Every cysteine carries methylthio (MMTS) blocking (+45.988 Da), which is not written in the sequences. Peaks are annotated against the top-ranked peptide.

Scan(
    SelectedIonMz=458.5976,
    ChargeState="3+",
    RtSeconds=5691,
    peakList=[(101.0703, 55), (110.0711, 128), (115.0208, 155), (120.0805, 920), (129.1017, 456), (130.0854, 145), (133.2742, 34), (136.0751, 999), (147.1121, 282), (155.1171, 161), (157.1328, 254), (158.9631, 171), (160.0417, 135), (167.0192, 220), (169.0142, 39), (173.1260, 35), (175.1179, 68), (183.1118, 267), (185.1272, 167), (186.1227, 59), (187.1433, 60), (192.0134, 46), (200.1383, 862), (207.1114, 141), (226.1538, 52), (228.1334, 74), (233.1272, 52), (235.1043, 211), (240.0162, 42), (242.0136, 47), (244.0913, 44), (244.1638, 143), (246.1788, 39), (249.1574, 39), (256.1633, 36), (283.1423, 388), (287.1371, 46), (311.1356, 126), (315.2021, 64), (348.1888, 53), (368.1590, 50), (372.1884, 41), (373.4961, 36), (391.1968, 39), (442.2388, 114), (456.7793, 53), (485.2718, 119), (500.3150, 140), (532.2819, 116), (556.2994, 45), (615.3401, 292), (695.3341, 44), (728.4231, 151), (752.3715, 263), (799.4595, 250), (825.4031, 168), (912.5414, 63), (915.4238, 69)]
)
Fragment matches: y(1) (147.1121), y(2) (244.1638), y(3) (315.2021), y(5) (500.3150), y(6) (615.3401), y(7) (728.4231), y(8) (799.4595), y(9) (912.5414), y(9)^2 (456.7793), b(2) (228.1334), b(3) (391.1968), y(1)-H2O (129.1017), y(1)-NH3 (130.0854), y(2)-H2O (226.1538), a(2) (200.1383), internal ALA (256.1633), internal LYA (348.1888), immonium Y (136.0751)
Matches:
1. NLYALAIDGKAPK (confidence 99%)
PTMs: none | Chemical formula: C63H104N16O18 | Theoretical neutral mass: 1372.7715 Da | Mass error: -0.3 ppm | Matched intensity: 44% | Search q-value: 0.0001 | Protein match: Dicarboxylic amino acid permease (DIP5, P53388) | Organism: Saccharomyces cerevisiae

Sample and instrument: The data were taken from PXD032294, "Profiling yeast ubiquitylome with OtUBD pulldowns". The sample was taken from Saccharomyces cerevisiae. Enzymatic digestion was performed using trypsin. Instrument for these spectra: Q Exactive.